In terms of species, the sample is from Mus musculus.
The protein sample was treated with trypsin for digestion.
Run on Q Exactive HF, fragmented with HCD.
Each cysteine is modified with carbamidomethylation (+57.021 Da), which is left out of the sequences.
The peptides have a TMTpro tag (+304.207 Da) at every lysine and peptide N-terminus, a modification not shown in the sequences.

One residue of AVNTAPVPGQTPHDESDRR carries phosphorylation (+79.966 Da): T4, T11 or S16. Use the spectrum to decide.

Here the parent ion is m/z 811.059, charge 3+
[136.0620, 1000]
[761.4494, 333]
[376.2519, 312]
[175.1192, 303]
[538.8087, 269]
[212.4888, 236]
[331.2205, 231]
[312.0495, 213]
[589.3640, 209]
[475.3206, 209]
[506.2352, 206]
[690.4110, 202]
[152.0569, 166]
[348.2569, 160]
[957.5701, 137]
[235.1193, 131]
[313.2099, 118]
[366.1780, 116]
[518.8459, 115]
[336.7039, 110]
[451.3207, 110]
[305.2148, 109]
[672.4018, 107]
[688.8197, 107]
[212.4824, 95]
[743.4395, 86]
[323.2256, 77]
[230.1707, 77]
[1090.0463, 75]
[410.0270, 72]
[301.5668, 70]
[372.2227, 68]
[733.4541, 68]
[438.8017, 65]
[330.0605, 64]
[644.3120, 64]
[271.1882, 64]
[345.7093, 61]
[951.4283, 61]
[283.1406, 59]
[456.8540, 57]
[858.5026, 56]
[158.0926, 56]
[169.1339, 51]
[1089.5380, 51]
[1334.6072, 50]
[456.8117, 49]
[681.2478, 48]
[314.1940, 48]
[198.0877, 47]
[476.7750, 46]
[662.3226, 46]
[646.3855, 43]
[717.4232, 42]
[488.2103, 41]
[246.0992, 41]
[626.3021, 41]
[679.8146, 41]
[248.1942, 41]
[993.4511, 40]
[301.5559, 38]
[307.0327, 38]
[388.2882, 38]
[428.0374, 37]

AVNTAPVPGQT[Phospho]PHDESDRR, modified at T11. y8++ at 506.2352 and y5 at 662.3226 can be explained by T11 but not by S16. With the modification on T11 there is a fit to b4 at 690.4110, b5 at 761.4494 and b7 at 957.5701; with it on T4 there is not.

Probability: 0.98
Fragment assignments: 175.1192 [y1]; 331.2205 [y2]; 662.3226 [y5]; 506.2352 [y8++]; 376.2519 [b1]; 475.3206 [b2]; 589.3640 [b3]; 690.4110 [b4]; 761.4494 [b5]; 858.5026 [b6]; 957.5701 [b7]; 158.0926 [y1-NH3]; 313.2099 [y2-H2O]; 314.1940 [y2-NH3]; 644.3120 [y5-H2O]; 688.8197 [y12-H3PO4++]; 672.4018 [b4-H2O]; 743.4395 [b5-H2O]; 348.2569 [a1]; 733.4541 [a5]; 283.1406 [PGQ internal]; 488.2103 [ESDR internal]; 681.2478 [PHDESD internal]; 305.2148 [whole tag]